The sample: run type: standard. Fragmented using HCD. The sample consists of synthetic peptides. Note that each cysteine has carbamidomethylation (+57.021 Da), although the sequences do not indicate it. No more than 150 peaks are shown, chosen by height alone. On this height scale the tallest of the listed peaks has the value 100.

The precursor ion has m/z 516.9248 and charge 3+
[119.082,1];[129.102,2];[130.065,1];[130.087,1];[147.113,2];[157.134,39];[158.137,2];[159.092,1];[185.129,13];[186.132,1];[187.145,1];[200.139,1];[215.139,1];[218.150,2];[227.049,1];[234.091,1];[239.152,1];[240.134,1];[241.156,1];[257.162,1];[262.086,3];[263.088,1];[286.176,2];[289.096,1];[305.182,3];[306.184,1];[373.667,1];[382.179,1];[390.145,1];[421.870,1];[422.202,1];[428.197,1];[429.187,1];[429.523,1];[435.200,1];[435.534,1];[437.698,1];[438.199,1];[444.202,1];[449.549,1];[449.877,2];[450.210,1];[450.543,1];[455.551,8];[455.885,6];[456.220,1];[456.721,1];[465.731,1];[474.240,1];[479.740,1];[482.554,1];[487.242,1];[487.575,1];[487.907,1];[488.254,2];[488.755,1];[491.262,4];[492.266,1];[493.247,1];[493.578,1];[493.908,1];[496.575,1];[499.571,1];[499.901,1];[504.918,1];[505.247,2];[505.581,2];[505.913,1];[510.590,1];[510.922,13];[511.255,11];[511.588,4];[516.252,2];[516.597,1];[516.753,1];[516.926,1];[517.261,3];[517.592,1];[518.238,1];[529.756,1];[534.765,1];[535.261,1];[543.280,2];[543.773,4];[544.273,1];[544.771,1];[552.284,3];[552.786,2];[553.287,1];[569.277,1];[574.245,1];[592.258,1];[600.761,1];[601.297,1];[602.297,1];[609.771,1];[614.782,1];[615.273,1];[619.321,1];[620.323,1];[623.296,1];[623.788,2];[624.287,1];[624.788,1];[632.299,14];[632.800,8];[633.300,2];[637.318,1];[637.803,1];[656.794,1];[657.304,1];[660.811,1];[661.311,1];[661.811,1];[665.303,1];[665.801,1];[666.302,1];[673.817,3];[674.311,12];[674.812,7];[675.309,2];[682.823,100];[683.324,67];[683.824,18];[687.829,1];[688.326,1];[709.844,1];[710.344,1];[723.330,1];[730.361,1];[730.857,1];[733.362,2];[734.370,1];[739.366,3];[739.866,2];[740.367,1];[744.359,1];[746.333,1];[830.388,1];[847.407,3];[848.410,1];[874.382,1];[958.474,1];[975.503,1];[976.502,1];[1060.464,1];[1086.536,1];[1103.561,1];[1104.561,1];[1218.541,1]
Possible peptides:
1. AITCQKNNQWSAK | 99%
Mods: only the fixed ones
Elemental formula: C65H105N21O21S
Observed mass: 1547.753 Da
Order not fixed by the main ion series: none
Annotated peaks: 682.823 y_11++, 683.324 y_11++ M+1, 157.134 a_2, 683.824 y_11++ M+2, 632.299 y_10++, 510.922 prec-H2O+++, 185.129 b_2, 674.311 y_11-NH3++, 511.255 prec-H2O+++ M+1, 455.551 y_11+++, 632.800 y_10++ M+1, 674.812 y_11-NH3++ M+1, 455.885 y_11+++ M+1, 491.262 y_4, 511.588 prec-H2O+++ M+2, 543.773 y_9-NH3++, 552.284 y_9++, 673.817 y_11-H2O++, 739.366 y_12++, 305.182 y_3, 262.086 int TC, 847.407 y_7, 158.137 a_2 M+1, 633.300 y_10++ M+2, 739.866 y_12++ M+1, 552.786 y_9++ M+1, 147.113 y_1, 543.280 y_9-H2O++, 623.788 y_10-NH3++, 218.150 y_2, 675.309 y_11-NH3++ M+2, 286.176 b_3, 129.102 y_1-H2O, 733.362 y_6, 488.254 y_8++, 493.247 y_12+++, 619.321 y_5, 544.273 y_9-NH3++ M+1, 456.220 y_11+++ M+2, 516.926 prec+++, 975.503 y_8, 493.578 y_12+++ M+1, 624.287 y_10-NH3++ M+1, 1103.561 y_9, 390.145 int TCQ, 848.410 y_7 M+1, 492.266 y_4 M+1, 186.132 b_2 M+1, 976.502 y_8 M+1, 159.092 imm. W, 740.367 y_12++ M+2, 1104.561 y_9 M+1, 488.755 y_8++ M+1, 130.087 y_1-NH3, 730.857 y_12-NH3++, 234.091 int TC-CO, 623.296 y_10-H2O++, 215.139 int IT, 257.162 int QK, 1086.536 y_9-NH3, 518.238 int TCQK, 734.370 y_6 M+1, 465.731 b_8++, 289.096 int CQ, 553.287 y_9++ M+2, 421.870 y_10+++, 620.323 y_5 M+1, 529.756 b_9++, 187.145 int IT-CO, 602.297 y_5-NH3, 474.240 y_4-NH3, 493.908 y_12+++ M+2, 422.202 y_10+++ M+1, 544.771 y_9-NH3++ M+2, 657.304 b_11-H2O++, 624.788 y_10-NH3++ M+2, 830.388 y_7-NH3, 306.184 y_3 M+1, 730.361 y_12-H2O++, 200.139 y_2-H2O, 479.740 y_8-NH3++, 428.197 b_4-H2O, 429.187 int NQW, 263.088 int TC M+1, 958.474 y_8-NH3